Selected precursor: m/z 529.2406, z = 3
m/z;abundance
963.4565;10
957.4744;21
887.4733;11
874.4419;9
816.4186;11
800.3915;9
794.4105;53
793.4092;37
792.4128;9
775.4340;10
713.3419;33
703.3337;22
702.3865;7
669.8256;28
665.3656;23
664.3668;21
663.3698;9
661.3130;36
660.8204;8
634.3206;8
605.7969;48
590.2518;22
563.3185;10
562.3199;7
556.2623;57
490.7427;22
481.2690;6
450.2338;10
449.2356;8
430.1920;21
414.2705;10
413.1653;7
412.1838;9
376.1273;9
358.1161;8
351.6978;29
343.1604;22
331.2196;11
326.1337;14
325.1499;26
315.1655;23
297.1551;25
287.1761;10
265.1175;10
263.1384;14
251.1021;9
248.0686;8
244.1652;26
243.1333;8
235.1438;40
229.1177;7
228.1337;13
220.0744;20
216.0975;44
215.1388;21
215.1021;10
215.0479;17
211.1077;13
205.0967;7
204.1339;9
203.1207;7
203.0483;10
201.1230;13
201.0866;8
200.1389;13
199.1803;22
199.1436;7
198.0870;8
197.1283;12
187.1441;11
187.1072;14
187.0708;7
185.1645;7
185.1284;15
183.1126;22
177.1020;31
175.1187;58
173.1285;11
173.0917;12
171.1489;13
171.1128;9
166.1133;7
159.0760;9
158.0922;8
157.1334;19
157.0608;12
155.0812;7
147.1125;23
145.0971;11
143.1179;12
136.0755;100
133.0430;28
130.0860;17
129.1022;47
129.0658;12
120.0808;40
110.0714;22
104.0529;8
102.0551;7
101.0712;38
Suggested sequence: C(+57.02)SQVMYDELERR
Chance of being right: 0.99
Modified residues: carbamidomethylation on C1 | Monoisotopic mass: 1584.7025 Da | Backbone bonds with an ion: 9 of 11 | Neutral mass: 1584.700 Da | Residues the ladder does not order: Y6-D7, L9-E10
Peak annotations:
Imm-Y 136.0755
y1 175.1187
y8(2+) 556.2623
y9(2+) 605.7969
Imm-Q 101.0712
y10-NH3(2+) 661.3130
y11(2+) 713.3419
y5(2+) 351.6978
a1 133.0430
y10(2+) 669.8256
internal-SQV-H2O 297.1551
internal-SQV 315.1655
y7(2+) 490.7427
a2 220.0744
y2 331.2196
y7-NH3 963.4565
y4(2+) 287.1761
y6-NH3 800.3915
b3 376.1273
b2 248.0686
y1-NH3 158.0922
b3-H2O 358.1161
y10-H2O(2+) 660.8204
Imm-M 104.0529
Imm-E 102.0551
y2(2+) 166.1133
y5 702.3865

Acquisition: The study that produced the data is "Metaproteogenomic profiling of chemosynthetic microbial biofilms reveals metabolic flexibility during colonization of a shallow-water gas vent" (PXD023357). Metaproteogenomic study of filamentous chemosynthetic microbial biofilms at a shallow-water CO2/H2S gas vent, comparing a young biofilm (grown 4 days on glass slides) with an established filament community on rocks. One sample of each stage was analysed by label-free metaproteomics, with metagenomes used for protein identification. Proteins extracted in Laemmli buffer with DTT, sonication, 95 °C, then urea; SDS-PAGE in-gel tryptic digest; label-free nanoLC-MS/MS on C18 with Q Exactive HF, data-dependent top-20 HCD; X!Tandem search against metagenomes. Experimental condition: organism: microbial mat metagenome (Epsilon- and Gammaproteobacteria); material: filamentous microbial biofilm; setting: shallow-water marine gas vent, about 3 m depth; extract: total protein, Laemmli buffer and urea, in-gel trypsin digest; method: label-free nanoLC-MS/MS, C18, Q Exactive HF, data-dependent acquisition. Protease: trypsin.